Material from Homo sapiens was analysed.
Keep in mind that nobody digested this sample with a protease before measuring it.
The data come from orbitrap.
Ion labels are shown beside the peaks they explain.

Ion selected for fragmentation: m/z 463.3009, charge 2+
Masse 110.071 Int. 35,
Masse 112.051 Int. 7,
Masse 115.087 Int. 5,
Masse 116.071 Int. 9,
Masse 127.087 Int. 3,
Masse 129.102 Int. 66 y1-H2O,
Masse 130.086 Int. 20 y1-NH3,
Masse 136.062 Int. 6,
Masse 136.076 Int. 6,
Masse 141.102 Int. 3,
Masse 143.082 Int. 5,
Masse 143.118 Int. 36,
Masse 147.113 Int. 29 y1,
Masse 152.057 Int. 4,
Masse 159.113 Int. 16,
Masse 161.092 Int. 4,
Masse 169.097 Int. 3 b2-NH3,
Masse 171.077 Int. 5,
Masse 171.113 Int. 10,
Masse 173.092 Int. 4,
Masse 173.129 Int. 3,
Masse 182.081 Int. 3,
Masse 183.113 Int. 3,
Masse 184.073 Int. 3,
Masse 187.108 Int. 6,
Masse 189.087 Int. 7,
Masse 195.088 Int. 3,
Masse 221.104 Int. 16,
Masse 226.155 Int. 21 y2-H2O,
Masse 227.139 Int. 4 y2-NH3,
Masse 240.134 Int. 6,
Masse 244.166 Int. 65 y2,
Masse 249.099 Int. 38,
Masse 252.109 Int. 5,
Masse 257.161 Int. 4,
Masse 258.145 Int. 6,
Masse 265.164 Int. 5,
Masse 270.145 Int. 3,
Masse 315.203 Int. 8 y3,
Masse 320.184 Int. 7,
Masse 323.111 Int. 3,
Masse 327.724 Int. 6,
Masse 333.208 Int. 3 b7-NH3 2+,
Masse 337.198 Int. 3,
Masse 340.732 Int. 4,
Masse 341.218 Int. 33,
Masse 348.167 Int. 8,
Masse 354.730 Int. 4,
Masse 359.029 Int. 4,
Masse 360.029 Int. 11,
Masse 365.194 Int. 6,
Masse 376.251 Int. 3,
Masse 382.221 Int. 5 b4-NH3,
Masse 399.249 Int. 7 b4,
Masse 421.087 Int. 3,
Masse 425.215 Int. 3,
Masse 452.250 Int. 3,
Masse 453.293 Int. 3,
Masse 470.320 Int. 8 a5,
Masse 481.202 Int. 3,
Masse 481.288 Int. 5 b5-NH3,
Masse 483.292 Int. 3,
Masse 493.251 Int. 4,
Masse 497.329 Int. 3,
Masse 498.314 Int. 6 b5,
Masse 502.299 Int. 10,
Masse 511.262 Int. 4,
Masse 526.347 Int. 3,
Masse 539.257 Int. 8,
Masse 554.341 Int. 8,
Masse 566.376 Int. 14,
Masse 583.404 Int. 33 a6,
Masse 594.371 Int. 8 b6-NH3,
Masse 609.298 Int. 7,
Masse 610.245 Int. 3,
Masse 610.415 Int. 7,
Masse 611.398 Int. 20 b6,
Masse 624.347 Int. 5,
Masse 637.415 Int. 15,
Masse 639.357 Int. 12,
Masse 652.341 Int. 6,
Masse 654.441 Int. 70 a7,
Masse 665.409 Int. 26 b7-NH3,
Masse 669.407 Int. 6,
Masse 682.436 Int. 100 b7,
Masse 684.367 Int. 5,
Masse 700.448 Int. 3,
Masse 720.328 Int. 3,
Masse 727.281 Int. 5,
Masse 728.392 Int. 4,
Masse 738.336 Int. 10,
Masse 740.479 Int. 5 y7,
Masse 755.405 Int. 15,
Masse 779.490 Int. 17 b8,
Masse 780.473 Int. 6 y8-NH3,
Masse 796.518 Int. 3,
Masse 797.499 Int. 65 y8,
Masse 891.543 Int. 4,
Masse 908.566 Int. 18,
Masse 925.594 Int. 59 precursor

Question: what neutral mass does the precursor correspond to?
924.587 Da, where the mass equals 2 times (m/z − 1.00728).

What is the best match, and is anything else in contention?
KGGRVIAPK (99%)
Probable second peptide in the scan: STVHGGIQK [z=2] - b2 189.09, b4 425.22, y5 502.30, b6 539.26, y6 639.36, b7 652.34